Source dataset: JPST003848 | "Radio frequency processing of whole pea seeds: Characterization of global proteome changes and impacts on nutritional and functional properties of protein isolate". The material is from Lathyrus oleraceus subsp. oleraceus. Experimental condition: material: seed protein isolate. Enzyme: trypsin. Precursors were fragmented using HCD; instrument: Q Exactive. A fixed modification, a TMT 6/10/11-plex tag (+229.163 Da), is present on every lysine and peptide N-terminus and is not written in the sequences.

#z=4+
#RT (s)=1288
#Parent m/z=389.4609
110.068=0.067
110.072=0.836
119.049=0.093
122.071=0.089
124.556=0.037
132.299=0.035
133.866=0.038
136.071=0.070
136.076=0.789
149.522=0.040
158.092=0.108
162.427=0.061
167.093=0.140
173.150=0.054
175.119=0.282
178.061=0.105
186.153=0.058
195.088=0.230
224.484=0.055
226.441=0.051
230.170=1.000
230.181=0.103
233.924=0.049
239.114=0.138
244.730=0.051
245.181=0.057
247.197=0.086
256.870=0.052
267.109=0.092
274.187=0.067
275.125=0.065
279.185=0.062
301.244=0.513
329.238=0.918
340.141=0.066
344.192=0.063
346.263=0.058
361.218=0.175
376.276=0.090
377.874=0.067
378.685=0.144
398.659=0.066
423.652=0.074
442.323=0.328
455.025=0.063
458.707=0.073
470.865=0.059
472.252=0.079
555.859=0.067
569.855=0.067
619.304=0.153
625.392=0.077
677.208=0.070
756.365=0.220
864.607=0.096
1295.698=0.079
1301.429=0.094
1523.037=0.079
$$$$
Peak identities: 175.119 [y1 +R]; 274.187 [y2 +V]; 361.218 [y3 +S]; 619.304 [y5 +EE]; 756.365 [y6 +H]; 378.685 [y6++]; 329.238 [b1 +V]; 442.323 [b2 +I]; 158.092 [y1-NH3]; 344.192 [y3-NH3]; 472.252 [y4-H2O]; 301.244 [a1]; 167.093 [internal GH-CO]; 195.088 [internal GH]; 239.114 [internal HE-CO]; 267.109 [internal HE]; 275.125 [internal HH]; 110.072 [immonium H]; 136.076 [immonium Y]; 230.170 [intact tag]
First choice: VIYGHHEESVR (secure, 99%)
Calculated monoisotopic mass: 1553.8153 Da | Error: -0.5 ppm | Intensity explained: 71% | Backbone bonds with an ion: 7 of 10 | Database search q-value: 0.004 | Taxon: Pisum sativum | Precursor neutral mass: 1553.814 Da | Residues whose order the peaks leave open: Y3-H5